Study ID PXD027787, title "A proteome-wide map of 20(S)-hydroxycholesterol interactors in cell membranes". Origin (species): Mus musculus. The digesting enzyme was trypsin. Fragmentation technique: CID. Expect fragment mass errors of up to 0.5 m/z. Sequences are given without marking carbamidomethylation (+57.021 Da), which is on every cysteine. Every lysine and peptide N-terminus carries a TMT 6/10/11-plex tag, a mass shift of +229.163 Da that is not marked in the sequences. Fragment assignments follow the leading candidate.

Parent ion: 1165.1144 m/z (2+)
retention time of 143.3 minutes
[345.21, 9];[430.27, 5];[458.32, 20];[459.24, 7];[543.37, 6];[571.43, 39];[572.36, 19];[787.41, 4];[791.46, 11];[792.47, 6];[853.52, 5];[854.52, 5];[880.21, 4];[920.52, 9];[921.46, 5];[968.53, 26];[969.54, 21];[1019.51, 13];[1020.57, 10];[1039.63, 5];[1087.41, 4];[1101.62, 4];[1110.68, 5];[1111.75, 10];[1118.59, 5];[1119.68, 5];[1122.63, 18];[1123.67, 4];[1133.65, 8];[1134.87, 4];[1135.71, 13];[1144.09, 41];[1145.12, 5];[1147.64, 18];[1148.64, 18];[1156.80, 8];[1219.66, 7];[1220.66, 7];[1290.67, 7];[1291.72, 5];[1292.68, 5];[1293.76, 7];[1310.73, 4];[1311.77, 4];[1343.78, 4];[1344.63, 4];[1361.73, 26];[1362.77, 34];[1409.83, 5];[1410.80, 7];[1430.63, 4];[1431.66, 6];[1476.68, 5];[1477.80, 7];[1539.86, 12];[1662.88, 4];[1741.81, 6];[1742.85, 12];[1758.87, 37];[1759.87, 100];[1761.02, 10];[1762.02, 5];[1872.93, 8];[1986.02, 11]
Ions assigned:
791.46	y7
920.52	y8
1019.51	y9
1118.59	y10
1219.66	y11
1290.67	y12
1361.73	y13
1476.68	y14
1758.87	y17
345.21	b1
458.32	b2
571.43	b3
853.52	b6
968.53	b7
1039.63	b8
1110.68	b9
1310.73	b11
1409.83	b12
1101.62	y10-17
1343.78	y13-18
1741.81	y17-17
1293.76	b11-17
430.27	a2
543.37	a3
459.24	b2 iso1
572.36	b3 iso1
792.47	y7 iso1
921.46	y8 iso1
969.54	b7 iso1
1020.57	y9 iso1
1291.72	y12 iso1
Match: DLLPGQDAATVVESSIQNSR
Match confidence: 0.99
Not ruled out: none in contention
Monoisotopic mass: 2328.2124 Da
Precursor error: +0.8 ppm
Cleavages seen: 11 of 19
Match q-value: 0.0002
Protein: Interleukin-1 receptor-like 1 (Il1rl1, P14719)
Protein positions: 428-447
Observed mass: 2328.214 Da